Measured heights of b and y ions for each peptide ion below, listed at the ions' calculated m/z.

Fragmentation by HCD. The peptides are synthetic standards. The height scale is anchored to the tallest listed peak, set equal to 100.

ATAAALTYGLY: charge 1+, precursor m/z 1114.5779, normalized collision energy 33
173.092 / 9% "b2", 182.081 / 13% "y1", 244.129 / 29% "b3", 295.165 / 10% "y2", 315.166 / 94% "b4"
352.187 / 8% "y3", 386.203 / 100% "b5", 499.287 / 42% "b6", 515.250 / 8% "y4", 600.335 / 25% "b7"
616.298 / 5% "y5", 729.382 / 3% "y6", 763.398 / 6% "b8", 820.420 / 23% "b9", 871.456 / 2% "y8"
933.504 / 3% "b10"

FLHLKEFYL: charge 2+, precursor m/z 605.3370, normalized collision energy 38
132.102 / 24% "y1", 261.160 / 6% "b2", 295.165 / 29% "y2", 384.724 / 3% "b6++", 398.219 / 100% "b3"
442.234 / 1% "y3", 458.258 / 2% "b7++", 475.261 / 12% "y7++", 511.303 / 19% "b4", 531.803 / 1% "y8++"
539.790 / 1% "b8++", 639.398 / 6% "b5", 699.371 / 15% "y5", 768.440 / 16% "b6", 812.455 / 7% "y6"
915.509 / 10% "b7", 949.514 / 7% "y7", 1078.572 / 1% "b8"

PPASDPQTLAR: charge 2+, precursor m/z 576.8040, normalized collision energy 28
175.119 / 7% "y1", 195.113 / 4% "b2", 246.156 / 1% "y2", 266.150 / 4% "b3", 343.203 / 3% "y6++"
353.182 / 2% "b4", 359.240 / 1% "y3", 468.209 / 42% "b5", 528.278 / 100% "y10++", 588.346 / 1% "y5"
685.399 / 85% "y6", 794.368 / 1% "b8", 800.426 / 6% "y7", 887.458 / 18% "y8", 907.452 / 1% "b9"
958.495 / 21% "y9", 978.489 / 3% "b10", 1055.548 / 32% "y10"